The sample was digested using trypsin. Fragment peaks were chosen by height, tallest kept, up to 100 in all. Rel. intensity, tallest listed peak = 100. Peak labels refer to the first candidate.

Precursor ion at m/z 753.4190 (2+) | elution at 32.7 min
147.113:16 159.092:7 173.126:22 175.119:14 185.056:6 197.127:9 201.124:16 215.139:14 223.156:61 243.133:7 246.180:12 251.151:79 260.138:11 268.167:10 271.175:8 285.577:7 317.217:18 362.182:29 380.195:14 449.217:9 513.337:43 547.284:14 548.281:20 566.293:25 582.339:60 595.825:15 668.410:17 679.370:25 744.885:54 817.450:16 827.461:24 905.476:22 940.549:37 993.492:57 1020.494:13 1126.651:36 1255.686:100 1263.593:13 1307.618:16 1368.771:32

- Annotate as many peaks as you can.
  y1 +K	147.113
y2 +V	246.180
y3 +A	317.217
y5 +PV	513.337
y8 +ANE	827.461
y9 +L	940.549
y11 +SV	1126.651
y12 +E	1255.686
y13 +L	1368.771
b2 +HL	251.151
b3 +E	380.195
b5 +SV	566.293
b6 +L	679.370
b9 +ANE	993.492
b3-H2O	362.182
b4-H2O	449.217
b5-H2O	548.281
a2	223.156
internal-PV	197.127
internal-LE-CO	215.139
internal-LE	243.133
internal-PVA	268.167

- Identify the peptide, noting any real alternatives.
  1) HLESVLANEPVAVK	99%

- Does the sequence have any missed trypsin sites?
  Zero.